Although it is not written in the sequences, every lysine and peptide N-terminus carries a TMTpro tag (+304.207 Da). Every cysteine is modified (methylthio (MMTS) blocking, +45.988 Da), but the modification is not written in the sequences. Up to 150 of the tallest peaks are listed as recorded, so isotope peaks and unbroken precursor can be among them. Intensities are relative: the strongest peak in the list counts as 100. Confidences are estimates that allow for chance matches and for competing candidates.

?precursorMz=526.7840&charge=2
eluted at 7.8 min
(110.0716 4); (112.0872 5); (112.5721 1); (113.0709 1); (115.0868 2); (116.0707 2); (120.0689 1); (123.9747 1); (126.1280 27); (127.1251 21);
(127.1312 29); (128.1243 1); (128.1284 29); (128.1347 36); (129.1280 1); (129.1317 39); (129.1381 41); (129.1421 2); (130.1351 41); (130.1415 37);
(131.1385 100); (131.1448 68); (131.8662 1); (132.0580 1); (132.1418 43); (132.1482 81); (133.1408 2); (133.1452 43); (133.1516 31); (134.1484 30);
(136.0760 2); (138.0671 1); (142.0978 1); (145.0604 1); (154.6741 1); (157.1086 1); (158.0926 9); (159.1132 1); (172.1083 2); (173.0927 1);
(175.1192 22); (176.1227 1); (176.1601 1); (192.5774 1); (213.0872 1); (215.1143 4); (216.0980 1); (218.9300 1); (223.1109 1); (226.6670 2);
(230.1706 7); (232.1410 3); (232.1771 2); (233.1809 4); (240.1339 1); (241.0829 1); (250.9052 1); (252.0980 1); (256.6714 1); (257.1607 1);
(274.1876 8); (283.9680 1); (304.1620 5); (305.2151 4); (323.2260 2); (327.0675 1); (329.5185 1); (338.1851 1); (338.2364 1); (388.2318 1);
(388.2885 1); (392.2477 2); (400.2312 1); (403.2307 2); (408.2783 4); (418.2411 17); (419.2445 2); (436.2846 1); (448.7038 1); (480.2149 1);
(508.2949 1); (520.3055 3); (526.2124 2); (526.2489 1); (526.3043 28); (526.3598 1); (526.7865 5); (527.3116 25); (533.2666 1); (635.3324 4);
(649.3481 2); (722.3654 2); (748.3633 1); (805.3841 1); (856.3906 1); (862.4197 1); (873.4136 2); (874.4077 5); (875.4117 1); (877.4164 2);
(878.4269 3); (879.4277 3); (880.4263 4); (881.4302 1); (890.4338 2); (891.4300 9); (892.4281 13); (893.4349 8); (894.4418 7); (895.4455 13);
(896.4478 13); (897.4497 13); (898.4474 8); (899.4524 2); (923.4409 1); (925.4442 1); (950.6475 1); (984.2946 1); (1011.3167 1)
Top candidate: SQDSVGR
Confidence: 98%
Chemical formula: C36[13C]7H74N12[15N]2O16
Calculated mass: 1051.5583 Da
Error: -4.6 ppm
Intensity explained: 75%
Bonds covered: 6 of 6
Order not shown by the fragments: none
What each peak is:
* 175.1192 = y1
* 232.1410 = y2
* 418.2411 = y4
* 533.2666 = y5
* 392.2477 = b1
* 520.3055 = b2
* 635.3324 = b3
* 722.3654 = b4
* 157.1086 = y1-H2O
* 158.0926 = y1-NH3
* 215.1143 = y2-NH3
* 400.2312 = y4-H2O
* 526.7865 = p++
* 112.0872 = Imm-R-NH3
* 305.2151 = tag ion
* 126.1280 = reporter
* 127.1251 = reporter
* 127.1312 = reporter
* 128.1243 = reporter
* 128.1284 = reporter
* 128.1347 = reporter
* 129.1280 = reporter
* 129.1317 = reporter
* 129.1381 = reporter
* 129.1421 = reporter
* 130.1351 = reporter
* 130.1415 = reporter
* 131.1385 = reporter
* 131.1448 = reporter
* 132.1418 = reporter
* 132.1482 = reporter
* 133.1408 = reporter
* 133.1452 = reporter
* 133.1516 = reporter
* 134.1484 = reporter
* 176.1227 = y1 iso1
* 419.2445 = y4 iso1

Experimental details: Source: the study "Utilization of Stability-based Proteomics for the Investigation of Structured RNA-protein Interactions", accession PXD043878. Taxonomy: Homo sapiens. Sample details: strain: LNCaP; material: nuclear lysate. Protein cleavage by trypsin. Precursors were fragmented using HCD; instrument: Orbitrap Exploris 480.